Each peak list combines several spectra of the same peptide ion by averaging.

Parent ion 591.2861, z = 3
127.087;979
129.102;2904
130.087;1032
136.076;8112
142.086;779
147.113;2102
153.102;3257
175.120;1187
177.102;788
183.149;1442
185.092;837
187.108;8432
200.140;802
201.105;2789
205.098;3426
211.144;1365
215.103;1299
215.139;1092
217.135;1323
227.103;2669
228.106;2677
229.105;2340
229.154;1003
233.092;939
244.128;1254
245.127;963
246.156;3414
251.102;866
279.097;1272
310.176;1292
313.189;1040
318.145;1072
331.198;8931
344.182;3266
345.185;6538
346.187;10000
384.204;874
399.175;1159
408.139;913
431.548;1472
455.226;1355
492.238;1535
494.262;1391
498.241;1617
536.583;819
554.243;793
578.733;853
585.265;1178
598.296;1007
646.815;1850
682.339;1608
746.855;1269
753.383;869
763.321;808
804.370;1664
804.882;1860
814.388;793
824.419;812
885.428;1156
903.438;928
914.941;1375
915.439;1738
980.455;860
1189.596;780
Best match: YGGPHAAFFAAKDEYK 99%
PTMs: none
Chemical formula: C84H114N20O23
Calculated mass: 1770.8366 Da
Matched intensity: 19%
Backbone bonds with an ion: 8 of 15
Protein match: Glycine dehydrogenase (decarboxylating) (gcvP, P33195)
Location: 279-294
Taxon: Escherichia coli
Peak identities:
129.102 → y1-18
130.087 → y1-17
136.076 → imm Y
147.113 → y1
310.176 → y2
554.243 → y4
682.339 → y5
753.383 → y6
804.370 → b15-18(2+)
804.882 → y15(2+)
824.419 → y7
1189.596 → y10

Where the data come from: The sample originates from Escherichia coli. Which fragmentation method? HCD.